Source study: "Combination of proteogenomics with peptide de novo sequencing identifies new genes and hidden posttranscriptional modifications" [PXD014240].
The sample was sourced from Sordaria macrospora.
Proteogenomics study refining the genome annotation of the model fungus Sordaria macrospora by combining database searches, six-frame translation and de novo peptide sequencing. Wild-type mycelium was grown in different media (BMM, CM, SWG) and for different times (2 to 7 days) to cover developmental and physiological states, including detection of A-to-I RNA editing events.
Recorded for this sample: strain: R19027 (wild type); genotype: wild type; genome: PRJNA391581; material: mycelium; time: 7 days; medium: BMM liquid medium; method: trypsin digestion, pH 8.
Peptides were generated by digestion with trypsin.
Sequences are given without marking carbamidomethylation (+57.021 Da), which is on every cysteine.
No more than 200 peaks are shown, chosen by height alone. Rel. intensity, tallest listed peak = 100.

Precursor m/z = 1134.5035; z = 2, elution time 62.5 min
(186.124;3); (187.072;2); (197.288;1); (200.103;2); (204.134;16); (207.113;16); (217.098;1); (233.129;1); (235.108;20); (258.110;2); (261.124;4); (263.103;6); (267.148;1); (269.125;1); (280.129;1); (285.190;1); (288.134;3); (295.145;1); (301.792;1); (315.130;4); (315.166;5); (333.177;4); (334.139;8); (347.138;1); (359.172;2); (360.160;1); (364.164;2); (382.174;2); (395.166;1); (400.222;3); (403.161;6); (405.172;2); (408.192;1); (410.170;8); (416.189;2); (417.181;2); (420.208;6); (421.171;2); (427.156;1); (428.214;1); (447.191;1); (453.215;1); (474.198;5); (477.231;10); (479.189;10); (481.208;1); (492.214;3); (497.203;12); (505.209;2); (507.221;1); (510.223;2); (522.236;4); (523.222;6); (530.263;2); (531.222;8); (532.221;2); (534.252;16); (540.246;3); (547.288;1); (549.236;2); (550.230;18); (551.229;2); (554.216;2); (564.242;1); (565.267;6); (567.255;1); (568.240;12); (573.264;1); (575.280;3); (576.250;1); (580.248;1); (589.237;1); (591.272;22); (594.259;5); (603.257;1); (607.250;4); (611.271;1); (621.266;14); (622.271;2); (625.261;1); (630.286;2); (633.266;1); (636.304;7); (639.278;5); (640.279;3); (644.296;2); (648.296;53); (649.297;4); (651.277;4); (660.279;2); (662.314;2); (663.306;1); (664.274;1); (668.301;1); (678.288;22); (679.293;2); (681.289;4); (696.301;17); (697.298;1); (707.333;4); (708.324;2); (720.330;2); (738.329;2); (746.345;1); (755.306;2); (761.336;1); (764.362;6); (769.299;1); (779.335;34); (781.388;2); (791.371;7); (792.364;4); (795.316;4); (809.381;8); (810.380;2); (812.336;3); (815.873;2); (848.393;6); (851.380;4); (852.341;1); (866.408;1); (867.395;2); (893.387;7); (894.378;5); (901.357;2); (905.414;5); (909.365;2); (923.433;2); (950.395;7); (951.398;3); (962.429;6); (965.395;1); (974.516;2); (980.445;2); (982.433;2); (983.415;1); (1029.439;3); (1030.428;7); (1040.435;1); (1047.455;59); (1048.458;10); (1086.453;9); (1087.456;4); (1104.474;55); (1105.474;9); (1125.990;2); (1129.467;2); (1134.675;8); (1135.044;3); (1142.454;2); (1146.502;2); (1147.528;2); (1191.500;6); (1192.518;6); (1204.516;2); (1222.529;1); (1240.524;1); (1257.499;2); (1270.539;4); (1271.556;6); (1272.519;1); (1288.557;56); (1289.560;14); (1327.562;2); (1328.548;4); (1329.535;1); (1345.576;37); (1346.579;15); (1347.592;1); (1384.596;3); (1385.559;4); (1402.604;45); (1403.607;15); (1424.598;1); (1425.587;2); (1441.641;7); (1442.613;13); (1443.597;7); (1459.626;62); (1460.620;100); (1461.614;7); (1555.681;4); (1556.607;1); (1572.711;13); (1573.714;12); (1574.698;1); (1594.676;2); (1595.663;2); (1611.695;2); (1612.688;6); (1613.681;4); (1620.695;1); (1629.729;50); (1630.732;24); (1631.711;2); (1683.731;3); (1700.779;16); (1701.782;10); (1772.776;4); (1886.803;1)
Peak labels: y2 (204.134), y3 (333.177), y4 (420.208), y5 (477.231), y6 (534.252), y7 (591.272), y8 (648.296), y9 (779.335), y10 (893.387), y11 (950.395), y12 (1047.455), y13 (1104.474), y14 (1191.500), y15 (1288.557), y16 (1345.576), y17 (1402.604), y18 (1459.626), y19 (1572.711), y20 (1629.729), y21 (1700.779), b2 (235.108), b3 (382.174), b4 (497.203), b5 (568.240), b6 (639.278), b7 (696.301), b8 (809.381), b9 (866.408), b10 (923.433), b11 (980.445), b18 (1620.695), y2-H2O (186.124), y3-H2O (315.166), y7-H2O (573.264), y8-H2O (630.286), y12-H2O (1029.439), y12-NH3 (1030.428), y13-H2O (1086.453), y15-H2O (1270.539), y16-H2O (1327.562), y16-NH3 (1328.548), y17-H2O (1384.596), y17-NH3 (1385.559), y18-NH3 (1442.613), y19-NH3 (1555.681), y20-NH3 (1612.688), y21-NH3 (1683.731), b2-H2O (217.098), b3-H2O (364.164), b4-H2O (479.189), b5-H2O (550.230), b6-H2O (621.266), b7-H2O (678.288), b8-H2O (791.371), b9-H2O (848.393), b10-H2O (905.414), b11-H2O (962.429), a2 (207.113), a5 (540.246), a7 (668.301), a8 (781.388), prec-NH3++ (1125.990), internal DA (187.072), internal AAG (200.103), internal DAA (258.110), internal FD (263.103), internal FF-CO (267.148), internal PGN (269.125), internal FF (295.145), internal DAAG (315.130), internal FDA (334.139), internal FFD (410.170), internal FFDA (481.208), b5-H2O isotope (551.229), b6-H2O isotope (622.271), b6 isotope (640.279), y8 isotope (649.297), b7-H2O isotope (679.293), b8 isotope (810.380), y11 isotope (951.398), y12 isotope (1048.458), y13-H2O isotope (1087.456), y13 isotope (1105.474), y15 isotope (1289.560), y16 isotope (1346.579), y16 2nd isotope (1347.592), y17 isotope (1403.607), y18 isotope (1460.620), y18 2nd isotope (1461.614), y19 isotope (1573.714), y20-NH3 isotope (1613.681), y20 isotope (1630.732), y21 isotope (1701.782)
Proposed sequence: SFFDAAGLGGGPSGPGNMGGGGSEGK
Confidence: 0.99
Formula: C95H142N28O35S
Error: +0.5 ppm
Protein: V-type proton ATPase subunit (SMACR_08273, A0A8S8ZSC8)
Organism: Sordaria macrospora
Precursor neutral mass: 2266.992 Da